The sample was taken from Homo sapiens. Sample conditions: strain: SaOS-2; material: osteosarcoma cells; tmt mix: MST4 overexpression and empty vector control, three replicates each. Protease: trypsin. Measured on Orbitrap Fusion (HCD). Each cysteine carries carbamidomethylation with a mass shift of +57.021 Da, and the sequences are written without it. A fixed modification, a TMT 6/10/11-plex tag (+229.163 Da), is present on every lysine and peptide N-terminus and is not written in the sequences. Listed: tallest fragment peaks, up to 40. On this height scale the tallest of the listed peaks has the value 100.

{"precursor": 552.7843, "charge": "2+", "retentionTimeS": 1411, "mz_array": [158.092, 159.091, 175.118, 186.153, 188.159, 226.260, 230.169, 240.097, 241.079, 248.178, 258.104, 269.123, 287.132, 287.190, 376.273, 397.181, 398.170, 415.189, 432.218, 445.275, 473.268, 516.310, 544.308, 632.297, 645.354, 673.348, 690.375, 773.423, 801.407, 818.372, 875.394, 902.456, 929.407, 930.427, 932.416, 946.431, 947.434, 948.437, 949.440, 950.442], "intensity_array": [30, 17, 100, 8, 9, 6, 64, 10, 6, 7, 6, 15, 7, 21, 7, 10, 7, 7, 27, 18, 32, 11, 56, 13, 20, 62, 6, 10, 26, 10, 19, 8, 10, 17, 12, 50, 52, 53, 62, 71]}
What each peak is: 175.118 (y(1)), 432.218 (y(3)), 632.297 (y(5)), 818.372 (y(6)), 287.190 (b(1)), 473.268 (b(2)), 544.308 (b(3)), 673.348 (b(4)), 801.407 (b(5)), 158.092 (y(1)-NH3), 287.132 (y(2)-NH3), 415.189 (y(3)-NH3), 445.275 (a(2)), 516.310 (a(3)), 645.354 (a(4)), 159.091 (immonium W), 230.169 (tag ion)
Best hit: GWAEQER [0.99]
Mods: only the fixed ones
Formula: C45[13C]4H74N13[15N]O15
Calculated mass: 1103.5563 Da
Bonds covered: 6 of 6
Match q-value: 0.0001
Source protein: Uncharacterized protein C14orf119 (C14orf119, Q9NWQ9)
Position in protein: 105-111
Precursor neutral mass: 1103.554 Da
Order taken from the database: none